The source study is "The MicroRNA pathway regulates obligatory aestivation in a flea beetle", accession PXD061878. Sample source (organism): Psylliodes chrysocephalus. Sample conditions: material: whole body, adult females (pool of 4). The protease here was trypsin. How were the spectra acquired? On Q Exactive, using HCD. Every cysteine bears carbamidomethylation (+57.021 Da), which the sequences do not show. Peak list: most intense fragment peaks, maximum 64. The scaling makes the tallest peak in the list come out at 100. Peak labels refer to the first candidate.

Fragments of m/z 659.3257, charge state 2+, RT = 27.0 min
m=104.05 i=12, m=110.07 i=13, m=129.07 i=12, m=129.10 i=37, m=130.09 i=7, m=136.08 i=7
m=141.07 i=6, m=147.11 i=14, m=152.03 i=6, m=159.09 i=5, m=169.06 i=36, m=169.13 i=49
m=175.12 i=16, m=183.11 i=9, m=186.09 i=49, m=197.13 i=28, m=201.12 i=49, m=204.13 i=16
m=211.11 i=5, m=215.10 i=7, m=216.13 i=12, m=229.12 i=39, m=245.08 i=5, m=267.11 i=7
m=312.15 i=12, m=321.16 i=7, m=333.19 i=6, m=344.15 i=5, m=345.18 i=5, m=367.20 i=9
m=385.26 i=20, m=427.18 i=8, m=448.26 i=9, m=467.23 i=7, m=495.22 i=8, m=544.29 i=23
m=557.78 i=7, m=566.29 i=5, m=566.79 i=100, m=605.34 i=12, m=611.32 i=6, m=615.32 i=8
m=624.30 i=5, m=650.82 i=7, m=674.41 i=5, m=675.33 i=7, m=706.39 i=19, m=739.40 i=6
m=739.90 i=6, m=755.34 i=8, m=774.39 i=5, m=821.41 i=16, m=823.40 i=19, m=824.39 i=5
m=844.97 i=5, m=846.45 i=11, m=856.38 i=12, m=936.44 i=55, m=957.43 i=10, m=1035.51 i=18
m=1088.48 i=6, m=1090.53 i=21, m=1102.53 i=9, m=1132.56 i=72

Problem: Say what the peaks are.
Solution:
175.12: y1
385.26: y3
605.34: y5
706.39: y6
821.41: y7
936.44: y8
1035.51: y9
1132.56: y10
566.79: y10++
186.09: b2
557.78: y10-H2O++
169.06: b2-NH3
650.82: precursor-NH3++
169.13: internal PV-CO
197.13: internal PV
215.10: internal VN[Deamidated]
312.15: internal PVN[Deamidated]
427.18: internal PVN[Deamidated]D
136.08: imm Y

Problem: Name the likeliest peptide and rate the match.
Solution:
1. GQPVN[Deamidated]DTGYPIR: 99%

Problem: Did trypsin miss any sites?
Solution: Count: 0.

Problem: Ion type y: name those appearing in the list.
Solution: y1, y3, y5, y6, y7, y8, y9 and y10.